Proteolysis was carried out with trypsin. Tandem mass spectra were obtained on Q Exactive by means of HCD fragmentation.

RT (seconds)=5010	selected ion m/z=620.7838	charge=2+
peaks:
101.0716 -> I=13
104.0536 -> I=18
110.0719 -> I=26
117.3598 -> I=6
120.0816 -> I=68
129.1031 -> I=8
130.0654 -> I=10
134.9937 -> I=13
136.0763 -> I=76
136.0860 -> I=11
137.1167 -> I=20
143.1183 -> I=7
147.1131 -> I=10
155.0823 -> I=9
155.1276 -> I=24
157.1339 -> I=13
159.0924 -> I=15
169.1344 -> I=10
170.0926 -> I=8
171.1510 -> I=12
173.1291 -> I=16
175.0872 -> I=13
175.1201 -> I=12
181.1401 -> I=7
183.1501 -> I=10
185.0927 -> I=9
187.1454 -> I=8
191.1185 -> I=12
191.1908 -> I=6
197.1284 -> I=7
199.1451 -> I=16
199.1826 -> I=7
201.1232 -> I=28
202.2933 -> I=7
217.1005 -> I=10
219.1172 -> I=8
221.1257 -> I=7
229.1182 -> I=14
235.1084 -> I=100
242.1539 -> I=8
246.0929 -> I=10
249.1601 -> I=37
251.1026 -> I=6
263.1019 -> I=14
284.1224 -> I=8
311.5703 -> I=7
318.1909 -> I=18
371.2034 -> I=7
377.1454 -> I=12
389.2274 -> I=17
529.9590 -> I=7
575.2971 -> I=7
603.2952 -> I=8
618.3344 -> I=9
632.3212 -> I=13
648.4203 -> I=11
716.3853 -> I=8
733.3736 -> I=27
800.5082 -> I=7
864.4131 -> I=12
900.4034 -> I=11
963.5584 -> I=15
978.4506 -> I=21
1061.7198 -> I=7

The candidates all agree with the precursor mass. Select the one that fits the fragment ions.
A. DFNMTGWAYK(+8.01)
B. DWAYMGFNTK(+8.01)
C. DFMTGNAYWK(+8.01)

The answer is DFNMTGWAYK(+8.01), option A.

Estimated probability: 0.99
Peaks accounted for: 155.13 = y(1) +K(+8.01) | 318.19 = y(2) +Y | 389.23 = y(3) +A | 575.30 = y(4) +W | 632.32 = y(5) +G | 733.37 = y(6) +T | 864.41 = y(7) +M | 978.45 = y(8) +N | 263.10 = b(2) +DF | 377.15 = b(3) +N | 137.12 = y(1)-18 | 235.11 = a(2) | 104.05 = immonium M | 120.08 = immonium F | 136.08 = immonium Y | 159.09 = immonium W